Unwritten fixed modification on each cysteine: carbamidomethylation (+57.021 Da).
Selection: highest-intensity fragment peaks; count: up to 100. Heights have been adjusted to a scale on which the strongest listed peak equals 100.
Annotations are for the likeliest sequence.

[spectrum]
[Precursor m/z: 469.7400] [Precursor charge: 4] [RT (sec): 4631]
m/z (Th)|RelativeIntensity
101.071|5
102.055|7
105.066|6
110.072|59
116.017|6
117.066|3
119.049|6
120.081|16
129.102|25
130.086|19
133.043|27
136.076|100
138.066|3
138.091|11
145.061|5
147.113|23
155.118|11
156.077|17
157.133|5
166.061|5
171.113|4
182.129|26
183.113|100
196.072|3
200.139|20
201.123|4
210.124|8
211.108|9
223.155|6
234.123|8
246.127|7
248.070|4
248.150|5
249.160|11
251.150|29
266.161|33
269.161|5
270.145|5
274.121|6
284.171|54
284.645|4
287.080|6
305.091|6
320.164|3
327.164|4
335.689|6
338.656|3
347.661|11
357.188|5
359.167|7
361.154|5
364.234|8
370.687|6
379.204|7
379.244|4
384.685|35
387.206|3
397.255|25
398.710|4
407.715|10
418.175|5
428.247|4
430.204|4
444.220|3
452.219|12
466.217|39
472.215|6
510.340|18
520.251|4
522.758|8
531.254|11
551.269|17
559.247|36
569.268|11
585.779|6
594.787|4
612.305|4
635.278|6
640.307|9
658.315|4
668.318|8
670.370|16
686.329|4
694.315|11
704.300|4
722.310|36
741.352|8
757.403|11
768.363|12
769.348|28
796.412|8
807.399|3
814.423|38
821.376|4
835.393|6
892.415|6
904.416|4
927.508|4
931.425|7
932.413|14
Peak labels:
  136.076 immonium Y
  110.072 immonium H
  284.171 y2
  466.217 b8-H2O++
  814.423 y7
  384.685 b7-H2O++
  266.161 y2-H2O
  251.150 internal-LH
  769.348 b7-NH3
  133.043 immonium C(cam)
  129.102 y1-H2O
  397.255 y3
  147.113 y1
  200.139 a2
  130.086 y1-NH3
  510.340 y4
  551.269 b10-H2O++
  670.370 y5
  932.413 b8-NH3
  768.363 b7-H2O
  757.403 y6
  569.268 b5-NH3
  407.715 y7++
  640.307 b6-NH3
  211.108 b2-NH3
  522.758 b9-H2O++
  364.234 internal-LLH
  210.124 b2-H2O
  796.412 y7-H2O
  359.167 internal-SDR
  931.425 b8-H2O
  379.204 y6++
  102.055 immonium E
  246.127 internal-CL-CO
  287.080 internal-GSC-H2O
  472.215 internal-DRAE
  335.689 y5++
  223.155 internal-LH-CO
  305.091 internal-GSC
  274.121 internal-CL
  101.071 a1
  361.154 internal-SCL
  357.188 internal-RAE
  145.061 internal-GS
  418.175 internal-LGSC
  927.508 y8
  398.710 y7-H2O++
  594.787 b11-H2O++
  430.204 internal-SDRA
  171.113 internal-LG
  248.070 internal-SC
  520.251 internal-RAEY
  284.645 b5-H2O++
  379.244 y3-H2O
  117.066 internal-GS-CO
  387.206 internal-CLL
  320.164 b6-H2O++
Suggested sequence: QVSDRAEYLGSCLLHK [almost certain, 99%]
Mass error: +0.0 ppm
Intensity explained: 65%
Bond coverage: 8 of 15
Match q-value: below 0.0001
Protein: Long-chain-fatty-acid--CoA ligase 5 (Acsl5, Q8JZR0)
Order taken from the database: Q1-Y8

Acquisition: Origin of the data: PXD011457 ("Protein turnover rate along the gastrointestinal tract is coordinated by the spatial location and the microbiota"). Source species: Mus musculus. Experimental condition: fraction: SAX fraction pH 11. The protein sample was treated with trypsin for digestion. Which fragmentation method? HCD.